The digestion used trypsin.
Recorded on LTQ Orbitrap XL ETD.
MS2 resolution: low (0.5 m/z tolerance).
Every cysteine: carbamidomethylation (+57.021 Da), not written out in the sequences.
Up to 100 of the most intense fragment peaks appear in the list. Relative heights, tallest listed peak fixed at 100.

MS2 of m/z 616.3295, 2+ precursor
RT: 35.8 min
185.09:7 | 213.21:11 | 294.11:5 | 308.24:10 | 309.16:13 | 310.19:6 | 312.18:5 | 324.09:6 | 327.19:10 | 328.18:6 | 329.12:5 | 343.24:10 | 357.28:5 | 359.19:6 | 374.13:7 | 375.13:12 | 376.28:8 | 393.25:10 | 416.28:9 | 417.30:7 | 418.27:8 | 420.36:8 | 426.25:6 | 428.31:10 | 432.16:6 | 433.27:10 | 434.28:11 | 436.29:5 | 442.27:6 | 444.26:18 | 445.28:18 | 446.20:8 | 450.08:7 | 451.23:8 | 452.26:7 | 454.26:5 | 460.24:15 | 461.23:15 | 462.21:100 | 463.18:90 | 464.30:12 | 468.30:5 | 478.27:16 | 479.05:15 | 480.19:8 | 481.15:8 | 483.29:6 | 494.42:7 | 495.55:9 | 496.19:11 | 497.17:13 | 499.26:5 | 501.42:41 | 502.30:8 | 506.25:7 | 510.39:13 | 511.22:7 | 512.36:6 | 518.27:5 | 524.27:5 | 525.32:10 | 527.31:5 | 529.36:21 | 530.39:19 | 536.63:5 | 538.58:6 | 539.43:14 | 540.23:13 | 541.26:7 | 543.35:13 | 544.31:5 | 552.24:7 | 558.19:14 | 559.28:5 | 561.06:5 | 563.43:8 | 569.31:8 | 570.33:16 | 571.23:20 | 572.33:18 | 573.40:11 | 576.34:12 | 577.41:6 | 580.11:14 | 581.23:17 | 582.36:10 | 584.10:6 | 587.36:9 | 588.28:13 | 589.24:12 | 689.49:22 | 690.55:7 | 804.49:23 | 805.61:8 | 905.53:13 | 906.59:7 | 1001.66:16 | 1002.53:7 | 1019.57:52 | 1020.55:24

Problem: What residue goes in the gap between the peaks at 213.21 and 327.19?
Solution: The distance between the peaks is 113.98, which fits the residue mass of asparagine (N), 114.04.

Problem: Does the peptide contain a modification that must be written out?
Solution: None to report.

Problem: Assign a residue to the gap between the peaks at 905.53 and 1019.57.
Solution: The residue matching the gap of 114.04 is asparagine (N), residue mass 114.04.

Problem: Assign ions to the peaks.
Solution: b2+ at 213.21 | b3-H2O+ at 309.16 | b3+ at 327.19 | b4+ at 428.31 | y9-H2O++ at 501.42 | y9++ at 510.39 | b5-H2O+ at 525.32 | b5+ at 543.35 | b5+ isotope at 544.31 | y5+ at 576.34 | y6+ at 689.49 | y6+ isotope at 690.55 | y7+ at 804.49 | y7+ isotope at 805.61 | y8+ at 905.53 | y8+ isotope at 906.59 | y9+ at 1019.57 | y9+ isotope at 1020.55

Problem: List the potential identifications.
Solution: VINTDIDNVTK [0.99]

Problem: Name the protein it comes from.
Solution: Histidine ammonia-lyase (TCDM_05967, V5BD20), residues 389 to 399.

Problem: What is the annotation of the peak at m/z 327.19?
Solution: That peak, m/z 327.19, is b3+: the first 3 residues (VIN), charge 1+.